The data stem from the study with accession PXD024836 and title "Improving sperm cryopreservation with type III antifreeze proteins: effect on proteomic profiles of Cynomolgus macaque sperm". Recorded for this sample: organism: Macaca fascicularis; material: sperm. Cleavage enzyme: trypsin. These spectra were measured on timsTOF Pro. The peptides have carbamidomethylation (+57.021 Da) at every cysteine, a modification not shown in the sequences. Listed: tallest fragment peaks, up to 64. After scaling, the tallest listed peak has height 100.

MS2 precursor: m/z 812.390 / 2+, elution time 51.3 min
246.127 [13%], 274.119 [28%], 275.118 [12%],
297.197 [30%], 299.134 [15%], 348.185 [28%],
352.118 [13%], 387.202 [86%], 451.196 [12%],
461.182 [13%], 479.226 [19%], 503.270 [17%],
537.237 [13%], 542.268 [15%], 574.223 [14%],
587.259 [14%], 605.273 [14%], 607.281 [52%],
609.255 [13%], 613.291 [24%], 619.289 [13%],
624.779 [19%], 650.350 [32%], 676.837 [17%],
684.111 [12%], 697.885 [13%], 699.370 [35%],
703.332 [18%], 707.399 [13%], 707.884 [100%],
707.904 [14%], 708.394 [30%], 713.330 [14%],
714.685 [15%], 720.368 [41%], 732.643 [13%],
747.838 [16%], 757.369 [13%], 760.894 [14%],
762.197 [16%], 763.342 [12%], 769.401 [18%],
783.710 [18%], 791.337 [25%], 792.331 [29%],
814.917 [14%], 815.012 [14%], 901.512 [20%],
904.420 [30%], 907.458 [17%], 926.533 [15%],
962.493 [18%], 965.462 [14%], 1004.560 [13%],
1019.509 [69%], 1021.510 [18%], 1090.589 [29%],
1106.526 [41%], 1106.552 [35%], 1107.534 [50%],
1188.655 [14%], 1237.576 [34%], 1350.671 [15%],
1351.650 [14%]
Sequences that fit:
1. LCLMSGEIIQMNSK (0.99)
Chemical formula: C67H118N18O22S3 | Matched intensity: 38% | Bonds covered: 10 of 13 | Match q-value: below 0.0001 | Precursor neutral mass: 1622.765 Da
Peak assignments: {"b3": 387.202, "y9": 1019.509, "y5": 607.281, "y6": 720.368, "y10": 1106.552, "y11": 1237.576, "b8": 904.420, "b2": 274.119, "y3": 348.185, "b7": 791.337, "y4": 479.226, "y8": 962.493, "y6-NH3": 703.332, "y12": 1350.671, "b5": 605.273, "b5-H2O": 587.259, "y11++": 619.289, "a2": 246.127, "a7": 763.342}